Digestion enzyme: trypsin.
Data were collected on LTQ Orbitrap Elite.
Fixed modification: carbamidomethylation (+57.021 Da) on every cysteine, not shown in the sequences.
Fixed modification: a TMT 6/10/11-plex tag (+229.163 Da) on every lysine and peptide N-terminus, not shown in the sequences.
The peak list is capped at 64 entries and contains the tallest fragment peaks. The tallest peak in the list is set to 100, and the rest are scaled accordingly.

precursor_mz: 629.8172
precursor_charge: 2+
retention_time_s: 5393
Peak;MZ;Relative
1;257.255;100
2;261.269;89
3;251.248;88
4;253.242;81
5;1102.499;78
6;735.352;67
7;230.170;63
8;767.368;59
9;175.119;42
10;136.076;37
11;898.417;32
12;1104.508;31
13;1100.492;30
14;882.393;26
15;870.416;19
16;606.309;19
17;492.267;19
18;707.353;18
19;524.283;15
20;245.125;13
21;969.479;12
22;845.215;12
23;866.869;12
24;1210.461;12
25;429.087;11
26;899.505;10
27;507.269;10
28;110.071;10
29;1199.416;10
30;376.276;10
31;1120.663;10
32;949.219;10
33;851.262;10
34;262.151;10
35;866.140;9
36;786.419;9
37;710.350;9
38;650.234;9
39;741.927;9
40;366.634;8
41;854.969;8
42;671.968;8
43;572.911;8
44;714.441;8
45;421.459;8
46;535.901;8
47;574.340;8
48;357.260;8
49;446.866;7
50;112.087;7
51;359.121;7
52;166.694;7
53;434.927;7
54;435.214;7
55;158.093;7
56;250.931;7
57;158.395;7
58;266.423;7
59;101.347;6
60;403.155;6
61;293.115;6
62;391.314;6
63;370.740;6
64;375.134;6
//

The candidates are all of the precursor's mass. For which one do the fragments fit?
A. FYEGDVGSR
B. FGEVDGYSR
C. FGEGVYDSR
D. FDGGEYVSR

FDGGEYVSR, choice D.

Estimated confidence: near certain, 99%
Peak annotations: [(112.087, "imm R-NH3"), (136.076, "imm Y"), (158.093, "y1-NH3"), (175.119, "y1"), (230.170, "whole tag"), (245.125, "y2-NH3"), (262.151, "y2"), (359.121, "internal DGGE"), (492.267, "b2"), (524.283, "y4"), (606.309, "b4"), (707.353, "a5"), (710.350, "y6"), (735.352, "b5"), (767.368, "y7"), (870.416, "a6"), (882.393, "y8"), (898.417, "b6")]